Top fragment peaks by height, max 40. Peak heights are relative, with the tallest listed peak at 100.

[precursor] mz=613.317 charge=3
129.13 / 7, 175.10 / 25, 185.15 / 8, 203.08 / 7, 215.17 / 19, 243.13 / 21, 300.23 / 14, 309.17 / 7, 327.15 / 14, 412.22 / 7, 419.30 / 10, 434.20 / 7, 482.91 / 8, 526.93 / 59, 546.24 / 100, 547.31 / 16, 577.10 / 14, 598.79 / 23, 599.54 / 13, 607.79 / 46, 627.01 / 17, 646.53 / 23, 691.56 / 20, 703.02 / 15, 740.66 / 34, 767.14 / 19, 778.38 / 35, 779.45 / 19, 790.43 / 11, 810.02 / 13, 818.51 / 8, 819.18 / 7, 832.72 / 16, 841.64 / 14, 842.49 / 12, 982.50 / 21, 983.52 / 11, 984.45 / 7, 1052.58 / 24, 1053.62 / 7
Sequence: SDRFATTLRNEIQMR
Assignment confidence: 0.99
PTMs: none; Formula: C76H128N26O25S; Explained intensity: 38%; Backbone bonds with an ion: 8 of 14; Observed mass: 1836.929 Da; Residues whose order the peaks leave open: S1-D2, F4-A5, T6-R9, N10-E11
Marked peaks: 175.10 [y1], 185.15 [b2-H2O], 203.08 [b2], 434.20 [y3], 546.24 [y13+++], 577.10 [b5], 646.53 [b11++], 703.02 [b12++], 740.66 [y12++], 767.14 [b13++], 790.43 [y6], 818.51 [y13++], 832.72 [b14++]

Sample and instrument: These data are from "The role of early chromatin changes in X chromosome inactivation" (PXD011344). Origin (species): Mus musculus. Digestion protease: trypsin. Fragmentation by HCD; spectra measured on Orbitrap Fusion. The fragment scans are low resolution (about ±0.5 m/z).